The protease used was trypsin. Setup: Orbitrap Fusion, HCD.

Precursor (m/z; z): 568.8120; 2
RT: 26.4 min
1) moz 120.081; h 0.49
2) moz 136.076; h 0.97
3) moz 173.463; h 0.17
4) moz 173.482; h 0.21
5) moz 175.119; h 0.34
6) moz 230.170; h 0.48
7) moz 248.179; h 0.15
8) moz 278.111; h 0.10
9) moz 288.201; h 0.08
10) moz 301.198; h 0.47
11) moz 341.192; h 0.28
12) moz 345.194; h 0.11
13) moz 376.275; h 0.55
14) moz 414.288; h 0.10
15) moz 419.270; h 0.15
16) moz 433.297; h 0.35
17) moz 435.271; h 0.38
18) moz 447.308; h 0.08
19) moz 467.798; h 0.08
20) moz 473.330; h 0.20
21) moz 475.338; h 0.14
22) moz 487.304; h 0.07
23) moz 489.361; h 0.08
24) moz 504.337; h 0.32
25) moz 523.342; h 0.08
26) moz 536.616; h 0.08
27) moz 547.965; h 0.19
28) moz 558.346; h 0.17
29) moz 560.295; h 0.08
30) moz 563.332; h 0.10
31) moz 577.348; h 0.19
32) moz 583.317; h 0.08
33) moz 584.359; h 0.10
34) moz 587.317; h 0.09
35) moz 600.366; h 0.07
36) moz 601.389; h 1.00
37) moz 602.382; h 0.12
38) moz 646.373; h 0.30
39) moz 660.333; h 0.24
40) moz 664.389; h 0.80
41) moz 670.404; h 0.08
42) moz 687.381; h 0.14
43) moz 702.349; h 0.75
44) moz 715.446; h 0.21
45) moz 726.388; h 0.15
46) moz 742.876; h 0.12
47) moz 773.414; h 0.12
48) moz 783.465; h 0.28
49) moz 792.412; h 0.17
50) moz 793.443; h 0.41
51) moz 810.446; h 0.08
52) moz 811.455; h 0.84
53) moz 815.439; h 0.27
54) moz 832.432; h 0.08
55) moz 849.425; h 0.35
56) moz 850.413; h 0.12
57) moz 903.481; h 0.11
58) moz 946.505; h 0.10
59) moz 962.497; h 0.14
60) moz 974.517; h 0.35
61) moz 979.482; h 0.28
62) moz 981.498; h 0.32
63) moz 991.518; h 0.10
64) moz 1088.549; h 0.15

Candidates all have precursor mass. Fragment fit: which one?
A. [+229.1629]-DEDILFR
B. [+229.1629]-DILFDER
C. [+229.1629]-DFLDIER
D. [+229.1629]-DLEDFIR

Candidate D: [+229.1629]-DLEDFIR. Series b and y, matched ions: 7 for A, 4 for B, 4 for C and 9 for D.

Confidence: 0.95
Assigned peaks: Imm-F at 120.081, y1 at 175.119, intact tag at 230.170, y2 at 288.201, b1 at 345.194, y3 at 435.271, parent-NH3^2 at 560.295, b3 at 587.317, b4 at 702.349, y6 at 792.412, b5 at 849.425, b6 at 962.497